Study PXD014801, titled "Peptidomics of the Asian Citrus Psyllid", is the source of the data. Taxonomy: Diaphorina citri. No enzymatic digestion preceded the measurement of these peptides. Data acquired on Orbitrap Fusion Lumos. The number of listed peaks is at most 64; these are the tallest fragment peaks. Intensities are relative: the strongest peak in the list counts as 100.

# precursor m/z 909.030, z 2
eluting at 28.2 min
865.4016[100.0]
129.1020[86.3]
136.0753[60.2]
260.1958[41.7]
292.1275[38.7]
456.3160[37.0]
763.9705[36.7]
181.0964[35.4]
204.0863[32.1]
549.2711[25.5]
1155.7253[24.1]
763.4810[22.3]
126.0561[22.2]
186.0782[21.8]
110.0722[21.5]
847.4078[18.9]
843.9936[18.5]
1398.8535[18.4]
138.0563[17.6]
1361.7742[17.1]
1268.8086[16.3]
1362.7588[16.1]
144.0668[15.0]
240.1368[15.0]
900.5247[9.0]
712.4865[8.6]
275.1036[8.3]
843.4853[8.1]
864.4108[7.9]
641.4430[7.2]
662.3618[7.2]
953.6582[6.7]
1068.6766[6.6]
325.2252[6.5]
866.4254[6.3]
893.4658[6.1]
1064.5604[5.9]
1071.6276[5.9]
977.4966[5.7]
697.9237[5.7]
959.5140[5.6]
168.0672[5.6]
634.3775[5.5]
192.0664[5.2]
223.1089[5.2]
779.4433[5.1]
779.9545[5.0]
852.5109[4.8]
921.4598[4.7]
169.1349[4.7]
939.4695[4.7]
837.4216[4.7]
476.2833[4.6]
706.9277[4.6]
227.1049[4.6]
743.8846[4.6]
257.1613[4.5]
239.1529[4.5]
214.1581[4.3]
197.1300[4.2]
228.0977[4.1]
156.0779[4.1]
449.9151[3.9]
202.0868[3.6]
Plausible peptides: {"YQKELSDLKAGKPVKI": "confident, 99%"}
Chemical formula: C83H141N21O24; Theoretical neutral mass: 1816.0458 Da; Explained intensity: 38%; Backbone bonds with an ion: 11 of 15; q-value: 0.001; Observed mass: 1816.045 Da; Order not fixed by the main ion series: Y1-Q2, K3-E4, G11-K12, P13-V14
Fragment ions:
136.0753: immonium Y
257.1613: int(KAG)
260.1958: y(2)
275.1036: b(2)-NH3
292.1275: b(2)
325.2252: int(KPV)
456.3160: y(4)
549.2711: b(4)
641.4430: y(6)
662.3618: b(5)
712.4865: y(7)
763.4810: y(14)++
779.4433: b(14)++
843.4853: b(15)++
864.4108: b(7)
900.5247: precursor-NH3++
953.6582: y(9)
977.4966: b(8)
1068.6766: y(10)
1155.7253: y(11)
1268.8086: y(12)
1361.7742: b(12)